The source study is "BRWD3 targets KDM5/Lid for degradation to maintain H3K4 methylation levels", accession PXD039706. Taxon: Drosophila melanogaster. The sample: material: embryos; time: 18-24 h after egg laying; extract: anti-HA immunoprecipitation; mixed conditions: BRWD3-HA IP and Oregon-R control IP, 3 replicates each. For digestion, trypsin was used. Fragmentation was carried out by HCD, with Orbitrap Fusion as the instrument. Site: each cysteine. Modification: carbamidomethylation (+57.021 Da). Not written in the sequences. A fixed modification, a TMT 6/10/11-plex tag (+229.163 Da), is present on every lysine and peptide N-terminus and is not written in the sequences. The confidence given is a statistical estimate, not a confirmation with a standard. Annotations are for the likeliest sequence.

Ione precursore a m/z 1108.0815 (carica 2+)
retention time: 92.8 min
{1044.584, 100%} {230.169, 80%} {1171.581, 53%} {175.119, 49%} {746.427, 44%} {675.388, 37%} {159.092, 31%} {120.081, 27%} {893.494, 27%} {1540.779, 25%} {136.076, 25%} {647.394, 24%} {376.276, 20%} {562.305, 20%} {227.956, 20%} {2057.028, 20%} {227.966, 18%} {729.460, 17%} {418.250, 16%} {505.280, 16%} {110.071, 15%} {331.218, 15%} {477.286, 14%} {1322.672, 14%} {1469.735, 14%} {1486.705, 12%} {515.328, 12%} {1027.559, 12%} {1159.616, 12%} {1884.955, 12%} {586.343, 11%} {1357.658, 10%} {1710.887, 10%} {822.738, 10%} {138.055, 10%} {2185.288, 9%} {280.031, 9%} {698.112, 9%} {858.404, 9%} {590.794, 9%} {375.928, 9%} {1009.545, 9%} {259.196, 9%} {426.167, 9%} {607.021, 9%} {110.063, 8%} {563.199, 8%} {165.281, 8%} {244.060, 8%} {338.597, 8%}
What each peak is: y1 at 175.119, y4 at 515.328, y6 at 729.460, y8 at 1044.584, y9 at 1159.616, y10 at 1322.672, y11 at 1469.735, y12 at 1540.779, y14 at 1710.887, y16 at 1884.955, b1 at 331.218, b2 at 418.250, b3 at 505.280, b4 at 562.305, b5 at 675.388, b6 at 746.427, b7 at 893.494, b9 at 1171.581, b10 at 1357.658, b11 at 1486.705, y8-NH3 at 1027.559, a3 at 477.286, a5 at 647.394, internal FYD at 426.167, F immonium at 120.081, Y immonium at 136.076, W immonium at 159.092, cleaved tag at 230.169
Ranking:
- TSSGLAFYDWETLQLVR | 99%
Mods: only the fixed ones
Chemical formula: C99[13C]4H156N23[15N]O30
Precursor error: -1.8 ppm
Bonds covered: 13 of 16
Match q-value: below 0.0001
Protein match: Coatomer subunit beta' (beta'COP, O62621)